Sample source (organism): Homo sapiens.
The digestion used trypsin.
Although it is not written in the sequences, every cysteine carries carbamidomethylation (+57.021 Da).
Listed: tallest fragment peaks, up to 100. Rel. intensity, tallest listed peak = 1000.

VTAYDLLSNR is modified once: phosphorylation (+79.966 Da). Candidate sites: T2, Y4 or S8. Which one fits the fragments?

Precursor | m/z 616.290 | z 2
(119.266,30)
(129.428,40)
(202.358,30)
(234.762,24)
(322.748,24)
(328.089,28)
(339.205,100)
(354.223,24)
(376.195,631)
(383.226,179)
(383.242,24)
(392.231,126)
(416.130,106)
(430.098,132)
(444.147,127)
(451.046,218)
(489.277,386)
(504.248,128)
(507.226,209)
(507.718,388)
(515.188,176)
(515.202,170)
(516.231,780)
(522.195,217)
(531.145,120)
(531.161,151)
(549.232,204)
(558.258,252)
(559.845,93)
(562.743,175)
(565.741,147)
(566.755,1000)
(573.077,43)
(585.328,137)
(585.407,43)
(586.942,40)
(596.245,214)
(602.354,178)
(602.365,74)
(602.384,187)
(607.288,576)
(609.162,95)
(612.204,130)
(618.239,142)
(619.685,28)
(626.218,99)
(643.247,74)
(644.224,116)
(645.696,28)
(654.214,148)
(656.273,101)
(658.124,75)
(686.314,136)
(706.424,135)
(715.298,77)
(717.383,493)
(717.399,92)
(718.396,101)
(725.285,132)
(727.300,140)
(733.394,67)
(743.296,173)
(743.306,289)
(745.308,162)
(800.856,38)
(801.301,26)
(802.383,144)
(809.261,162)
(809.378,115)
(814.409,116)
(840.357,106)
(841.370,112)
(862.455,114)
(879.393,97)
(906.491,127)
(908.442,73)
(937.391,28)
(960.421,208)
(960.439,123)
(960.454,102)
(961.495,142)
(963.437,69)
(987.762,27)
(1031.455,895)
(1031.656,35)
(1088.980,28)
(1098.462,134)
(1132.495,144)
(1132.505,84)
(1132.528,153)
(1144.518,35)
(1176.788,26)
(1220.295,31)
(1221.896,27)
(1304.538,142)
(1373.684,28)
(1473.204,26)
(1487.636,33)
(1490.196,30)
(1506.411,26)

It sits on Y4: VTAY[Phospho]DLLSNR. Ion(s) y8++ at 516.231, y7+ at 960.421 and y8+ at 1031.455: match for Y4, no match for T2. Y4 accounts for y3+ at 376.195, y4+ at 489.277 and y6+ at 717.383, which S8 cannot do.

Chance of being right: 99%
Ions assigned:
m/z 376.195: y3+
m/z 489.277: y4+
m/z 602.365: y5+
m/z 717.383: y6+
m/z 960.421: y7+
m/z 1031.455: y8+
m/z 516.231: y8++
m/z 1132.505: y9+
m/z 566.755: y9++
m/z 515.188: b4+
m/z 743.306: b6+
m/z 585.328: y5-NH3+
m/z 507.226: y8-H2O++
m/z 507.718: y8-NH3++
m/z 612.204: b5-H2O+
m/z 725.285: b6-H2O+
m/z 607.288: precursor-H2O++
m/z 430.098: internal AY[Phospho]D
m/z 531.145: internal TAY[Phospho]D